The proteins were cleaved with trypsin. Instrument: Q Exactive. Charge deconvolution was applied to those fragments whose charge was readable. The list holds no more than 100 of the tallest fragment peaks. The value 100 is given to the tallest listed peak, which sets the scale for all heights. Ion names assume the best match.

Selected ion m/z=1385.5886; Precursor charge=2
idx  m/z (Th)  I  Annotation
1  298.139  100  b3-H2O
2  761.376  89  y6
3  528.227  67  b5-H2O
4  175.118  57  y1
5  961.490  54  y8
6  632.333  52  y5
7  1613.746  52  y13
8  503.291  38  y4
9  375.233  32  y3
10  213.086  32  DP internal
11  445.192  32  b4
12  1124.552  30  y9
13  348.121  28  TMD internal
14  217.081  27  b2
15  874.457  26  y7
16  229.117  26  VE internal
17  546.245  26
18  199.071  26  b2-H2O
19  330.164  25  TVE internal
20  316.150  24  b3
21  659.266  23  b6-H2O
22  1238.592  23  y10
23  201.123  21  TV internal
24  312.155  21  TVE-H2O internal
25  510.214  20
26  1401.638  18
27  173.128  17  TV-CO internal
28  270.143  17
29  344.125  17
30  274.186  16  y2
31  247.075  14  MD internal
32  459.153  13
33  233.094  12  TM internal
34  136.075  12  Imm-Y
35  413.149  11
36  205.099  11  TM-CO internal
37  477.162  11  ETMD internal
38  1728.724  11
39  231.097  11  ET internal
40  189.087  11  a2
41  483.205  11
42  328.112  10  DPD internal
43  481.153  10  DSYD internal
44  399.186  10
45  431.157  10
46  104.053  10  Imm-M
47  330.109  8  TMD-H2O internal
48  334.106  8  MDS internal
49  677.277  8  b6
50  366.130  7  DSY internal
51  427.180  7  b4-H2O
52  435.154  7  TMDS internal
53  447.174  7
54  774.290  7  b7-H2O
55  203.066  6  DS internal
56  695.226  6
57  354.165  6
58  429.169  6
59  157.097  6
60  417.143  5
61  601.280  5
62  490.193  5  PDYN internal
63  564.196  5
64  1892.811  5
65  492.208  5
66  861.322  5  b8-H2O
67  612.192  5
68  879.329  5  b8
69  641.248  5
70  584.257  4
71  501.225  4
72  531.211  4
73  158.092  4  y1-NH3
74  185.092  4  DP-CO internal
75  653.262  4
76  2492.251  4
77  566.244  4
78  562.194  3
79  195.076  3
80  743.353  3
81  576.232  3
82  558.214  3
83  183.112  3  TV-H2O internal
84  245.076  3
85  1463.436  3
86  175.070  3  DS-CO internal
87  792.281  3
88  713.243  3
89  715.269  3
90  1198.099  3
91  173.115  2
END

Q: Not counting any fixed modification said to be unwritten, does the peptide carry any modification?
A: No, there is none to report.

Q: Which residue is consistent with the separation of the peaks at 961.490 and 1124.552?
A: gap=163.062; residue=tyrosine (Y); residue mass=163.063

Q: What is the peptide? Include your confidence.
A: DTVETMDSYDPDYNYSIEEQTVR, 0.99

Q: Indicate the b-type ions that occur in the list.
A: b2, b3, b4, b6 and b8.

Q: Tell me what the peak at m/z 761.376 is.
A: You are looking at y6 at m/z 761.376, which corresponds to the last 6 residues (EEQTVR), charge 1+.

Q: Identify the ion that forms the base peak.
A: The peak at m/z 298.139 belongs to b3-H2O, i.e. the first 3 residues (DTV), charge 1+ after loss of water.